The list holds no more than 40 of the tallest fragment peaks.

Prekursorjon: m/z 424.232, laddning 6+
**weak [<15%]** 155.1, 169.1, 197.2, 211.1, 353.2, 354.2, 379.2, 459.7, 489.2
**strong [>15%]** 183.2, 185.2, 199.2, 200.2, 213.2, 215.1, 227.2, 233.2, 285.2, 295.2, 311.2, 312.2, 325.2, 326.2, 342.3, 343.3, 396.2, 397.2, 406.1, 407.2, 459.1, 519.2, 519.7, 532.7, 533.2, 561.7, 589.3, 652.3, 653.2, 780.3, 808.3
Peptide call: TKLEEHLEGIVNIFHQYSVRK
ID confidence: 0.90
Competing matches: n/a
Monoisotopic mass: 2539.3547 Da; Share of listed intensity explained: 29%; Backbone bonds with an ion: 7 of 20; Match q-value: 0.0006; Protein: Protein S100-A12 (S100A12, P80511); Protein's organism: Homo sapiens; Measured neutral mass: 2539.348 Da; Order taken from the database: T1-G9, I10-N12, S18-K21
Ions assigned: 213.2 [b2-NH3+] | 285.2 [y2-H2O+] | 325.2 [b3-H2O+] | 326.2 [b3-NH3+] | 459.1 [y7++] | 489.2 [y4+] | 519.2 [b9++] | 532.7 [y8++] | 589.3 [y9++] | 652.3 [y5+] | 780.3 [y6+]

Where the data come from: organism=Homo sapiens. Pilot clinical proteomics study testing whether proteins measured in residual ThinPrep cervical cytology samples (notably MCM3 and EVPL) can discriminate women with no lesion (NILM), ASC-US and low-grade lesion or worse (≥LSIL). These runs are the label-free DDA shotgun analyses of individual patient ThinPrep samples, measured in monthly batches on two Orbitrap instruments; targeted PRM was used for quantification. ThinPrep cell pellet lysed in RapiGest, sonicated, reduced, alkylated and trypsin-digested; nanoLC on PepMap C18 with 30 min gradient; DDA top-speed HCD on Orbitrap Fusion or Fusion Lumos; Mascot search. The sample: material: cervical cytology cells (ThinPrep liquid-based sample); method: Orbitrap Fusion Lumos, DDA. Digestion of the proteins employed trypsin. Expect fragment mass errors of up to 0.5 m/z.